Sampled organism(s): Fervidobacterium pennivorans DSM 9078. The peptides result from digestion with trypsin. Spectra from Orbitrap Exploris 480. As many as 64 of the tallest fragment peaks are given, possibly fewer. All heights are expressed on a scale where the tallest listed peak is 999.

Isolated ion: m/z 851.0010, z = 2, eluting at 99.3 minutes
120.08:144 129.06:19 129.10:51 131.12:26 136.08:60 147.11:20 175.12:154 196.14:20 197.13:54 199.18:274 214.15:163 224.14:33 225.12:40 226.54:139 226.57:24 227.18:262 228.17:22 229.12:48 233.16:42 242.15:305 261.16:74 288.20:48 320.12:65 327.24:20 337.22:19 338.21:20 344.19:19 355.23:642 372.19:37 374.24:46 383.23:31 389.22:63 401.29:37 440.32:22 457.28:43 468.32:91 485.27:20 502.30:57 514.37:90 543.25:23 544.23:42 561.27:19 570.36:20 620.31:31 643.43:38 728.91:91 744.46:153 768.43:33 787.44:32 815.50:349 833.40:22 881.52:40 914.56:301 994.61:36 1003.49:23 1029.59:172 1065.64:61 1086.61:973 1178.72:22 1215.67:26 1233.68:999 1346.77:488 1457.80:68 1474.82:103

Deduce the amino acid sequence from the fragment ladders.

Taking the precursor at m/z 851.0010 with its charge of 2+, we get a neutral mass of 1699.987 Da.

y series from the C-terminal end, starting value H2O + H+ (19.018):
y1 175.12: +156.10 = R
y2 288.20: +113.08 = L/I
y3 401.29: +113.09 = L/I
y4 514.37: +113.08 = L/I
y6 744.46: +230.09 = a gap consistent with E + T, or M + V
y7 815.50: +71.04 = A
y8 914.56: +99.06 = V
y9 1029.59: +115.03 = D
y10 1086.61: +57.02 = G
y11 1233.68: +147.07 = F
y12 1346.77: +113.09 = L/I
y13 1474.82: +128.05 = Q
From the final y ion to the whole peptide (MH+): 226.17 = tentatively L/I + L/I

Series: b; read from: N-terminus; start: a proton (1.007):
b2 227.18: +226.17 = tentatively L/I + L/I
b3 355.23: +128.05 = Q
b4 468.32: +113.09 = L/I
b? 787.44: +319.12 = a stretch of undetermined residues

Together the steps give (226.17 Da)QLFGDVA(230.09 Da)LLLR, with each open stretch written as its mass. Read L as L or I.

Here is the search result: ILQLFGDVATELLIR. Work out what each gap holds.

226.17 = IL (calculated 226.168)
230.09 = TE (calculated 230.090)
Whole peptide: calculated 1699.987 Da, measured 1699.987.

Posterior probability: 99%
What each peak is: imm F = 120.08, y1 = 175.12, a2 = 199.18, LQ-CO internal = 214.15, b2 = 227.18, LF-CO internal = 233.16, LQ internal = 242.15, LF internal = 261.16, y2 = 288.20, FGD internal = 320.12, a3 = 327.24, b3-H2O = 337.22, b3-NH3 = 338.21, b3 = 355.23, QLF internal = 389.22, y3 = 401.29, b4 = 468.32, LQLF internal = 502.30, y4 = 514.37, y13-H2O 2+ = 728.91, y6 = 744.46, b7 = 787.44, y7 = 815.50, y8 = 914.56, y9 = 1029.59, y10 = 1086.61, y11-H2O = 1215.67, y11 = 1233.68, y12 = 1346.77, y13-NH3 = 1457.80, y13 = 1474.82